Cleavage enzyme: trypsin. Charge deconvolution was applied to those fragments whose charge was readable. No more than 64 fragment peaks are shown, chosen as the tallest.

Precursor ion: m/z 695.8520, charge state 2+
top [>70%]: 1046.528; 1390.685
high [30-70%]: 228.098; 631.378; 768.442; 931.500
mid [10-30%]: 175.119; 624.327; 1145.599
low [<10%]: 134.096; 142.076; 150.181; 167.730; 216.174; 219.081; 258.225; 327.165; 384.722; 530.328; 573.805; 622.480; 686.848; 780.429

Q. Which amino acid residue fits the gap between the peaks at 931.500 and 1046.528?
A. The interval measures 115.028 and matches aspartate (D), residue mass 115.027.

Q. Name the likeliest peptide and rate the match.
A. GSTVDYHTELIR
Estimated confidence: near certain, 99%
Other possibilities: n/a

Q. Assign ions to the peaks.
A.
175.119,y1
228.098,b3-H2O
327.165,b4-H2O
384.722,y6++
530.328,y4
631.378,y5
686.848,p-H2O++
768.442,y6
931.500,y7
1046.528,y8
1145.599,y9

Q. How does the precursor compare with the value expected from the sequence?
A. The m/z should be 695.8517 in theory, so the error is +0.4 ppm.

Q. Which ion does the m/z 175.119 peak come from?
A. m/z 175.119, ion y1, the last residue (R), charge 1+.

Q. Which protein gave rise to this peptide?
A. Iron-sulfur cluster assembly 2 homolog, mitochondrial (LOC118272020, A0A9R0EMM0, Spodoptera frugiperda), residues 108 to 119 (shared; other genes: 2).

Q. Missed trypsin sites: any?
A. No, none.